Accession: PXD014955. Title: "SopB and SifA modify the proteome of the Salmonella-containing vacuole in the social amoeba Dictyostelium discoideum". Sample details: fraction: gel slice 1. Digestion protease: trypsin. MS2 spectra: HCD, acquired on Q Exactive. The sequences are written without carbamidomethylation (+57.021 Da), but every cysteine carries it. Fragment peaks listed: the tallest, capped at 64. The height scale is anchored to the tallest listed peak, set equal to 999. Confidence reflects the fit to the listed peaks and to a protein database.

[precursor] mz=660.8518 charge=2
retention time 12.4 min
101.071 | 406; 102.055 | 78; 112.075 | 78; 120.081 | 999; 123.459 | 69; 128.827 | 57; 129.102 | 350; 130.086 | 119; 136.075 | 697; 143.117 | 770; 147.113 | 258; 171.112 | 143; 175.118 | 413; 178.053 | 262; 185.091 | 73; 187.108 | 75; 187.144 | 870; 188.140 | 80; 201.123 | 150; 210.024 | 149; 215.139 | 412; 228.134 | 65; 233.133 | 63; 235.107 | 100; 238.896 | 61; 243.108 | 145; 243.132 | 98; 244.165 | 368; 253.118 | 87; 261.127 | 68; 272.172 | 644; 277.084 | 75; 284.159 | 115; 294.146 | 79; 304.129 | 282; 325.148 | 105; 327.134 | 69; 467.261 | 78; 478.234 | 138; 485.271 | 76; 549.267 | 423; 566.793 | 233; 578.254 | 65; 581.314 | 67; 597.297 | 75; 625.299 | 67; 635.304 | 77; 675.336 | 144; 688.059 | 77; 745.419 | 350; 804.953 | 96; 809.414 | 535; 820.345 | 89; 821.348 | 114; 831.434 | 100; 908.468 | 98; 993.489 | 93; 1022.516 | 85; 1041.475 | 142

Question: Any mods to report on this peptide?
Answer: Yes, this peptide carries oxidation on M10.

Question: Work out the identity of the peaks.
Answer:
mz,ion
101.071,imm(Q)
120.081,imm(F)
129.102,y1-H2O+
130.086,y1-NH3+
143.117,a2+
147.113,y1+
171.112,b2+
244.165,y2+
478.234,y4+
485.271,y5-CH4SO+
549.267,y5+
566.793,y10-H2O++
745.419,y7-CH4SO+
809.414,y7+
1022.516,y9+

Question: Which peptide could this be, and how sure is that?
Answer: AVQNVFLASM[Oxidation]PK [0.99]

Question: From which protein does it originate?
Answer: Uncharacterized protein (DDB_G0275305, Q553W1, Dictyostelium discoideum), residues 1938 to 1949.

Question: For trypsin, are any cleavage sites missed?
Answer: No missed sites.

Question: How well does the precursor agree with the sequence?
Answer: The theoretical value, m/z 660.8527, yields a relative error of -1.3 ppm.

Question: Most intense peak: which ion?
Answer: m/z 120.081 = imm(F); the immonium ion of phenylalanine.